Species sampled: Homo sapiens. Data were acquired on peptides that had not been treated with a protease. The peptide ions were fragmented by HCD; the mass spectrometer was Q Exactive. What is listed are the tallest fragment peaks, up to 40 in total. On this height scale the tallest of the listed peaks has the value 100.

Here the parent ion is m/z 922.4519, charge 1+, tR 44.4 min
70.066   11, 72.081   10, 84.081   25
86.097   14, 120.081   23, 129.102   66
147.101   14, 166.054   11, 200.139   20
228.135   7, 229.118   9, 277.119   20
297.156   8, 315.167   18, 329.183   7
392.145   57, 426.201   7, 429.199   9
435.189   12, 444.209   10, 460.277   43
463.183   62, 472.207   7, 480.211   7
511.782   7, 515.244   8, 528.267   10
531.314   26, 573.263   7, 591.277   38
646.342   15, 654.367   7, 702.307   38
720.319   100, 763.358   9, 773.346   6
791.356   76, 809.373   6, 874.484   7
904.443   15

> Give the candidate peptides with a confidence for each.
{"FEDAKEAL": "99%"}

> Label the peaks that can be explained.
84.08,imm K-NH3
86.10,imm L/I
120.08,imm F
200.14,internal AK
277.12,b2
315.17,internal DAK
329.18,internal AKE
392.15,b3
435.19,a4
444.21,internal EDAK
460.28,y4
463.18,b4
531.31,y5
573.26,b5-H2O
591.28,b5
646.34,y6
702.31,b6-H2O
720.32,b6
763.36,a7
773.35,b7-H2O
791.36,b7
904.44,p-H2O

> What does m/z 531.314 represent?
That peak, m/z 531.314, is y5: the last 5 residues (AKEAL), charge 1+.

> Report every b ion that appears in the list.
b2, b3, b4, b5, b6 and b7.

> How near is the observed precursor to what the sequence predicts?
m/z calculated: 922.4516. Resulting error: +0.3 ppm.